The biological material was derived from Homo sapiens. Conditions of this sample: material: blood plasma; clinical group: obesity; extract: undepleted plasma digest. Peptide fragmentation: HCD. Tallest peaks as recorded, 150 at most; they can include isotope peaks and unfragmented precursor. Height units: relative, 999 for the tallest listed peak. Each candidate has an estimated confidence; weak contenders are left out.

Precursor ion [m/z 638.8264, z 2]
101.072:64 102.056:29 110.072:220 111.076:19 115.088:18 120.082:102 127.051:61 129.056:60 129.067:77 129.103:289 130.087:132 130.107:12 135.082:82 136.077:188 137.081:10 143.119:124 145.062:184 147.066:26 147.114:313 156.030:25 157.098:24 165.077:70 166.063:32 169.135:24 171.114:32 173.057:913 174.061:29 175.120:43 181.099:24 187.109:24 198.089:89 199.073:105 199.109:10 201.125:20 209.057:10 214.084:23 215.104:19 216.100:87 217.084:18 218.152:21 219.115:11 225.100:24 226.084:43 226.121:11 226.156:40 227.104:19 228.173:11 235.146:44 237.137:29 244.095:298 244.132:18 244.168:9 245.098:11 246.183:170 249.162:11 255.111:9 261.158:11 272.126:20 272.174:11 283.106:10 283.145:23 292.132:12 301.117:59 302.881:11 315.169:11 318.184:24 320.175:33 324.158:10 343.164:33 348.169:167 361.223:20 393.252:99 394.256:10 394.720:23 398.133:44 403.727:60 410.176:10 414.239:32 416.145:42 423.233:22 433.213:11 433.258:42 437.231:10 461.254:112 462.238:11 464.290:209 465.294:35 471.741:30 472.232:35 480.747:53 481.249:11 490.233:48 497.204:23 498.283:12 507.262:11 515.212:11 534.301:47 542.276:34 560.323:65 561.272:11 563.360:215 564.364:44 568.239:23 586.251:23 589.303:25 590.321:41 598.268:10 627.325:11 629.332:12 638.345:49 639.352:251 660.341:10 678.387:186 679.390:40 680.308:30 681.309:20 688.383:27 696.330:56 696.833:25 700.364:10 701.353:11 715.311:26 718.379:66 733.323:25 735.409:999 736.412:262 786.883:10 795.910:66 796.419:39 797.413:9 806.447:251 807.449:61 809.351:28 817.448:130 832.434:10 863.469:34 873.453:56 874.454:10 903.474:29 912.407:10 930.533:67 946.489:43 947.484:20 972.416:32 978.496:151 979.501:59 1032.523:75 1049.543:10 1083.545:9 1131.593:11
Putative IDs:
* [+43.0058]-LAENAGDVAFVK, probability 90%
PTMs: carbamylation on the N-terminus | Formula: C56H89N15O19 | Monoisotopic mass: 1275.6459 Da | Error: -6.0 ppm | Matched intensity: 41% | Bonds covered: 9 of 11 | Taxon: Homo sapiens | Precursor neutral mass: 1275.638 Da
Marked peaks: 102.06 -> immonium E; 120.08 -> immonium F; 129.10 -> a1; 130.09 -> y1-NH3; 130.11 -> a1 13C; 147.11 -> y1; 157.10 -> b1; 228.17 -> y2-H2O; 244.10 -> AGD internal; 245.10 -> AGD internal 13C; 246.18 -> y2; 272.13 -> GDV internal; 318.18 -> VAF internal; 343.16 -> AGDV internal; 393.25 -> y3; 394.26 -> y3 13C; 394.72 -> y8-H2O(2+); 403.73 -> y8(2+); 433.21 -> DVAF internal; 464.29 -> y4; 465.29 -> y4 13C; 563.36 -> y5; 564.36 -> y5 13C; 678.39 -> y6; 679.39 -> y6 13C; 718.38 -> y7-NH3; 735.41 -> y7; 736.41 -> y7 13C; 806.45 -> y8; 807.45 -> y8 13C